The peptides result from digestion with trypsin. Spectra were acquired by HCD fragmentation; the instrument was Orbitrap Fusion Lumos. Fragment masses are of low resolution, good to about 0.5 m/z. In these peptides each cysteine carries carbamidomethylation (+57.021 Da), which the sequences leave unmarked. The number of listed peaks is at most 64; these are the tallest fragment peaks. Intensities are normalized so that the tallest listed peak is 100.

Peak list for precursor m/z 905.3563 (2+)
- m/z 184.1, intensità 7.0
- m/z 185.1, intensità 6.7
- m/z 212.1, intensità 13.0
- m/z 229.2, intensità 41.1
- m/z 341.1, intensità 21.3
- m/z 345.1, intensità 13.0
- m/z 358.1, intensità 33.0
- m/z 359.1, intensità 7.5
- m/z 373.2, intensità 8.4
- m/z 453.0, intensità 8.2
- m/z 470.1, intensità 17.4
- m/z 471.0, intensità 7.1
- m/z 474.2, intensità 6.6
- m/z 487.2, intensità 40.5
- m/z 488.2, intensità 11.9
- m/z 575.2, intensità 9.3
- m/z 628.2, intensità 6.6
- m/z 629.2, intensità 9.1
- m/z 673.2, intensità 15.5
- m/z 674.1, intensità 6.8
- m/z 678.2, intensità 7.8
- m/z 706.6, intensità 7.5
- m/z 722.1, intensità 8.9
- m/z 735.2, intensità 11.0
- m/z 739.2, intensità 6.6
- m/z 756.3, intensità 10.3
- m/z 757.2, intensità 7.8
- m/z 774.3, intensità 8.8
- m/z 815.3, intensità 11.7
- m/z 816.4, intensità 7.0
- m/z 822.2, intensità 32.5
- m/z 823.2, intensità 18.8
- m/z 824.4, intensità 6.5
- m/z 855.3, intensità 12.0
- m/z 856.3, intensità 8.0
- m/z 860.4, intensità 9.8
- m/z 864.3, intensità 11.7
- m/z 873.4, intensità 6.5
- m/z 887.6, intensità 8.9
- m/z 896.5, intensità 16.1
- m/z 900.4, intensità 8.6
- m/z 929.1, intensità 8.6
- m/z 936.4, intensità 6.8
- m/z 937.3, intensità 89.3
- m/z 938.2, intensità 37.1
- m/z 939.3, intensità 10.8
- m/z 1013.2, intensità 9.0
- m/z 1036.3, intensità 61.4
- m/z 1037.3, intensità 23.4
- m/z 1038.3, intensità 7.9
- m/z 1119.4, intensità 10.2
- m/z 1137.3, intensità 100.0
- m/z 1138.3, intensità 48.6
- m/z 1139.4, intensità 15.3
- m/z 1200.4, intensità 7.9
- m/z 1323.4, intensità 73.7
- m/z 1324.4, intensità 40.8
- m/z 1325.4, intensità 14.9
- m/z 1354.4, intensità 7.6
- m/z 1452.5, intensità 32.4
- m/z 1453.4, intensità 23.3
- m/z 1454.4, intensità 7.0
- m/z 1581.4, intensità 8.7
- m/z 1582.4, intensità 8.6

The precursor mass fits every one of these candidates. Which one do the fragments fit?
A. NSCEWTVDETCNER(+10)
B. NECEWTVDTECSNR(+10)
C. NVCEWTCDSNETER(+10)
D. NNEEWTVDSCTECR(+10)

The answer is D, NNEEWTVDSCTECR(+10). Compare the matched b and y ions: 1 for A, 1 for B, 2 for C and 18 for D.

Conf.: secure
Interpreted peaks:
345.1 → y2 +CR(+10)
474.2 → y3 +E
575.2 → y4 +T
735.2 → y5 +C
822.2 → y6 +S
937.3 → y7 +D
1036.3 → y8 +V
1137.3 → y9 +T
1323.4 → y10 +W
1452.5 → y11 +E
1581.4 → y12 +E
229.2 → b2 +NN
358.1 → b3 +E
487.2 → b4 +E
673.2 → b5 +W
774.3 → b6 +T
873.4 → b7 +V
1119.4 → y9-18
212.1 → b2-17
341.1 → b3-17
470.1 → b4-17
756.3 → b6-18
855.3 → b7-18
896.5 → precursor-18^2
359.1 → b3 isotope
471.0 → b4-17 isotope
488.2 → b4 isotope
674.1 → b5 isotope
823.2 → y6 isotope
938.2 → y7 isotope
1037.3 → y8 isotope
1138.3 → y9 isotope
1324.4 → y10 isotope
1453.4 → y11 isotope
1582.4 → y12 isotope